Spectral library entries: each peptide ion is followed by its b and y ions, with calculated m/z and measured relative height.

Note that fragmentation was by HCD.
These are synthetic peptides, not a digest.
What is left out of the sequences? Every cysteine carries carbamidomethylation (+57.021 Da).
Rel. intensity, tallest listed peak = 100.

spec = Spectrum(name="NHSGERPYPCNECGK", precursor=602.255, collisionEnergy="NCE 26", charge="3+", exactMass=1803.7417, moz=[777.327,733.811,252.109], h=[100,23,36], ann=["y13++","y12++","b2+"])

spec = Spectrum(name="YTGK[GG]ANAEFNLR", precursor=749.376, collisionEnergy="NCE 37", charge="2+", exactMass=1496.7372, moz=[1334.681,1233.633,1176.612,934.474,863.437,749.394,678.357,635.315,588.810,564.278,549.314,402.246,288.203,265.118,175.119], h=[4,22,6,100,56,37,18,1,1,3,25,8,5,7,17], ann=["y11+","y10+","y9+","y8+","y7+","y6+","y5+","b5+","y9++","b4+","y4+","y3+","y2+","b2+","y1+"])

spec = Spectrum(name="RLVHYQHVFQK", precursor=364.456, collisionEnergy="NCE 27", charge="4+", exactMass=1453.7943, moz=[934.501,797.442,786.426,669.383,658.367,590.822,543.778,521.308,517.288,506.320,475.248,467.754,436.904,422.240,399.224,394.217,369.261,362.854,345.195,335.195,329.687,312.172,275.171,270.192,261.158,253.664,147.113], h=[4,50,2,16,9,7,9,17,28,25,16,100,5,57,32,3,52,10,4,7,4,20,9,23,8,15,15], ann=["b7+","b6+","y6+","b5+","y5+","b9++","y8++","y4+","b8++","b4+","y7++","b7++","b10+++","y3+","b6++","b9+++","b3+","y8+++","b8+++","b5++","y5++","b7+++","y2+","b2+","y4++","b4++","y1+"])

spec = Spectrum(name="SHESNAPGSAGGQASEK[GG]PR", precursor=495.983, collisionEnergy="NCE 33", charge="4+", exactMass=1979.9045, moz=[1258.613,1201.592,1114.560,1043.523,986.501,929.480,801.421,780.327,730.384,678.337,643.352,629.810,626.253,601.300,557.784,555.216,522.265,514.310,493.754,476.239,465.244,452.560,434.183,401.214,390.667,372.191,365.696,354.141,313.630,272.172,257.658,225.098,175.119], h=[3,2,5,16,10,8,67,4,80,48,37,7,100,3,7,51,5,34,4,2,4,3,2,2,3,3,9,19,3,47,1,27,5], ann=["y12+","y11+","y10+","y9+","y8+","y7+","y6+","b8+","y5+","y13++","y4+","y12++","b6+","y11++","y10++","b5+","y9++","y3+","y8++","y14+++","y7++","y13+++","b9++","y6++","b8++","y10+++","y5++","b3+","b6++","y2+","y3++","b2+","y1+"])

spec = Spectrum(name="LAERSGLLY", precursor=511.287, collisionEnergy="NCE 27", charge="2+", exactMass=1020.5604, moz=[908.484,840.494,837.446,727.410,708.404,614.326,557.304,470.272,420.751,364.208,295.165,185.128,182.081], h=[11,78,18,100,2,9,1,3,4,6,24,9,87], ann=["y8+","b8+","y7+","b7+","y6+","b6+","b5+","b4+","b8++","b7++","y2+","b2+","y1+"])

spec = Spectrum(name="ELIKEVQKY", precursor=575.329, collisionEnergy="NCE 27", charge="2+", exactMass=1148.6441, moz=[1020.609,968.578,907.525,840.483,794.441,712.424,666.346,613.356,537.303,510.808,484.792,484.313,454.266,438.235,397.724,356.218,310.176,243.134,182.081], h=[4,16,76,89,100,44,43,59,20,25,37,6,47,15,14,16,88,76,36], ann=["y8+","b8+","y7+","b7+","y6+","b6+","y5+","b5+","y4+","y8++","b8++","b4+","y7++","y3+","y6++","b3+","y2+","b2+","y1+"])

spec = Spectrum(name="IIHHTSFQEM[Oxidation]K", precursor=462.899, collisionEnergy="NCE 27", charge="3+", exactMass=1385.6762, moz=[1023.456,886.398,836.441,785.350,698.318,689.373,637.303,620.793,602.341,580.761,551.249,547.275,512.232,501.293,482.754,443.702,423.191,418.724,364.234,349.663,345.190,301.674,294.148,276.128,251.150,227.175,147.113], h=[10,12,2,8,12,3,41,2,2,100,10,5,23,5,6,2,6,2,6,4,6,5,14,5,19,14,5], ann=["y8+","y7+","b7+","y6+","y5+","b6+","y10++","b10++","b5+","y9++","y4+","b9++","y8++","b4+","b8++","y7++","y3+","b7++","b3+","y5++","b6++","b5++","y2+","y4++","b4++","b2+","y1+"])